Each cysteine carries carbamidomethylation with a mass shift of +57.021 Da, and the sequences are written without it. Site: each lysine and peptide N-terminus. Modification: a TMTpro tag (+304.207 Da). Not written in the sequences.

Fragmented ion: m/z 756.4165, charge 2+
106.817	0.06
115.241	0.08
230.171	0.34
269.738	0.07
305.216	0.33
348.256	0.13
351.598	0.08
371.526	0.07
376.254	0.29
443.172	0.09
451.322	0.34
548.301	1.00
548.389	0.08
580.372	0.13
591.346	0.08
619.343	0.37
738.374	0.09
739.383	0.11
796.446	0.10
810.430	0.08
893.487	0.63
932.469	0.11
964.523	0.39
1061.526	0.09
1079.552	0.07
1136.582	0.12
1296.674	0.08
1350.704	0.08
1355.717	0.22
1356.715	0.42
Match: AGDAPSEEK (confidence 99%)
Elemental formula: C52[13C]14H108N12[15N]4O23
Monoisotopic mass: 1510.8124 Da
Intensity explained: 68%
Backbone bonds with an ion: 7 of 8
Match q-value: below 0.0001
Taxon: Mus musculus
Observed mass: 1510.818 Da
Peak labels:
106.817	0.06 "unknown"
115.241	0.08 "unknown"
230.171	0.34 "unknown"
269.738	0.07 "unknown"
305.216	0.33 "whole tag"
348.256	0.13 "a1"
351.598	0.08 "unknown"
371.526	0.07 "unknown"
376.254	0.29 "b1"
443.172	0.09 "unknown"
451.322	0.34 "y1"
548.301	1.00 "b3"
548.389	0.08 "unknown"
580.372	0.13 "y2"
591.346	0.08 "a4"
619.343	0.37 "b4"
738.374	0.09 "unknown"
739.383	0.11 "unknown"
796.446	0.10 "y4"
810.430	0.08 "unknown"
893.487	0.63 "y5"
932.469	0.11 "b7"
964.523	0.39 "y6"
1061.526	0.09 "b8"
1079.552	0.07 "y7"
1136.582	0.12 "y8"
1296.674	0.08 "unknown"
1350.704	0.08 "unknown"
1355.717	0.22 "unknown"
1356.715	0.42 "unknown"

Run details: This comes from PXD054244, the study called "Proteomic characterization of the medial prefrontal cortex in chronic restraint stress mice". The sample was taken from Mus musculus. Experimental condition: material: medial prefrontal cortex. Protease: trypsin. Mass spectrometer used: Orbitrap Fusion Lumos.